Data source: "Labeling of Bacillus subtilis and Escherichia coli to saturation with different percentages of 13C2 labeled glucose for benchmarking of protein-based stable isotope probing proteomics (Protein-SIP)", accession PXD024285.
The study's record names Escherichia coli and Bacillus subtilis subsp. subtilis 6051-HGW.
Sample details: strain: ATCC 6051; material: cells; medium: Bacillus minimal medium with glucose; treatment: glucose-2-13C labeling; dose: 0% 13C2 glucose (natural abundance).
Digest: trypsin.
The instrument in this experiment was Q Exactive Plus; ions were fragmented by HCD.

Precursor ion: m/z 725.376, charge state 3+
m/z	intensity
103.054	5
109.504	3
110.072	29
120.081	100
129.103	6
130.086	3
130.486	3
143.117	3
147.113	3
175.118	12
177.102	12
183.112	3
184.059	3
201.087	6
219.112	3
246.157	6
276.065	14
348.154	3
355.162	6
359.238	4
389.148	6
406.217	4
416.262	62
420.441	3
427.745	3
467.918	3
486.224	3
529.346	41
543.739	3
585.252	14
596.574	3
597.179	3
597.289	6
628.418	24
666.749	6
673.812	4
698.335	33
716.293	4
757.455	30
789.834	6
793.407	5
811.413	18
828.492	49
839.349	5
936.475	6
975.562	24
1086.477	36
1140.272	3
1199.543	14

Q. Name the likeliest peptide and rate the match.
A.
  TPQEEILC[Carbamidomethyl]DLFAEVLGLAR, probability 98%

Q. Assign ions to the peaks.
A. 120.081 is imm F | 416.262 is y(4) | 828.492 is y(8) | 529.346 is y(5) | 1086.477 is b(9) | 698.335 is b(6) | 757.455 is y(7) | 975.562 is y(9) | 628.418 is y(6) | 811.413 is b(7) | 276.065 is C[Carbamidomethyl]D internal | 585.252 is b(5) | 175.118 is y(1) | 201.087 is AE internal | 355.162 is PQE internal | 597.289 is PQEEI internal | 389.148 is LC[Carbamidomethyl]D internal | 246.157 is y(2) | 793.407 is b(7)-H2O | 359.238 is y(3) | 348.154 is FAE internal | 219.112 is FA internal

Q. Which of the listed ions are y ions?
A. y1, y2, y3, y4, y5, y6, y7, y8 and y9.

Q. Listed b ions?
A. b5, b6, b7 and b9.

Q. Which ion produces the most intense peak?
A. The annotation at m/z 120.081 is imm F, which stands for the immonium ion of phenylalanine.